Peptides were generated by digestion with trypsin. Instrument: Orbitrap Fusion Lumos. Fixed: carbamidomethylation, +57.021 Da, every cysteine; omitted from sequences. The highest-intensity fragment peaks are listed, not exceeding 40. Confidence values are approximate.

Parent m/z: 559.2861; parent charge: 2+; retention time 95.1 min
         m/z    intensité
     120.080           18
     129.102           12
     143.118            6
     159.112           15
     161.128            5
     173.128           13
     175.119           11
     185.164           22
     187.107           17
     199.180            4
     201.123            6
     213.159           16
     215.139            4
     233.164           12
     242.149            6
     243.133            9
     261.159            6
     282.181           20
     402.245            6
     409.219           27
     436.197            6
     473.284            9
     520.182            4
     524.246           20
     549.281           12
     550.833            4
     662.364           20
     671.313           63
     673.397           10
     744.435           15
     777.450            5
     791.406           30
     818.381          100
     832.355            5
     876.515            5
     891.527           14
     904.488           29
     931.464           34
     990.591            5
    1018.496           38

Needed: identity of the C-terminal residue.
Arginine, R.

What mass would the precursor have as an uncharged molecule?
1116.558 Da, obtained as 2 × (m/z − 1.00728).

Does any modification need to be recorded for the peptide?
No reportable modification.

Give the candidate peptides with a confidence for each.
{"VSIFFDYAR": "99%"}

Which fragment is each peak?
175.12: y1, 409.22: y3, 524.25: y4, 671.31: y5, 818.38: y6, 931.46: y7, 1018.50: y8, 187.11: b2, 282.18: b3-H2O, 159.11: a2, 173.13: internal-SI-CO, 201.12: internal-SI, 233.16: internal-IF-CO, 261.16: internal-IF, 120.08: Imm-F
Probably co-isolated: VLIEILCTR [z=2] - 213.16: b2, 436.20: y3, 549.28: y4, 662.36: y5, 791.41: y6, 904.49: y7